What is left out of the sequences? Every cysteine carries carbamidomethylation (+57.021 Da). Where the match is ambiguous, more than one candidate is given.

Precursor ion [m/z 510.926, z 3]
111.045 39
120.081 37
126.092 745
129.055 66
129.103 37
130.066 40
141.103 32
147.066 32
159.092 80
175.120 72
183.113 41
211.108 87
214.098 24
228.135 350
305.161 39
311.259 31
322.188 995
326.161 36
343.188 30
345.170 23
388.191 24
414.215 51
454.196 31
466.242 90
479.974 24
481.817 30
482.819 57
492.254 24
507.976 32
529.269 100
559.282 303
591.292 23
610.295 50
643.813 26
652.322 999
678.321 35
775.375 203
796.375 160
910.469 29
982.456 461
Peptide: (ac)-GKWWRPSGPDFR
Posterior probability: 99%
Chemical formula: C72H99N21O17 | Monoisotopic mass: 1529.7528 Da | Share of listed intensity explained: 64% | Protein: Sclerostin (SOST, Q9BQB4) | Location: 122-133 | Measured neutral mass: 1529.756 Da
Labelled peaks: [(120.081, "imm F"), (159.092, "imm W"), (175.120, "y(1)"), (211.108, "b(2)-NH3"), (228.135, "b(2)"), (305.161, "y(2)-NH3"), (322.188, "y(2)"), (343.188, "int(WR)"), (388.191, "y(7)^2+"), (414.215, "b(3)"), (454.196, "int(PSGPD)"), (466.242, "y(8)^2+"), (529.269, "int(WWR)"), (559.282, "y(9)^2+"), (591.292, "y(5)"), (643.813, "y(10)-NH3^2+"), (652.322, "y(10)^2+"), (678.321, "y(6)"), (775.375, "y(7)")]

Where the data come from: The sample is from Homo sapiens. The sample was digested using trypsin. Precursors were fragmented using HCD.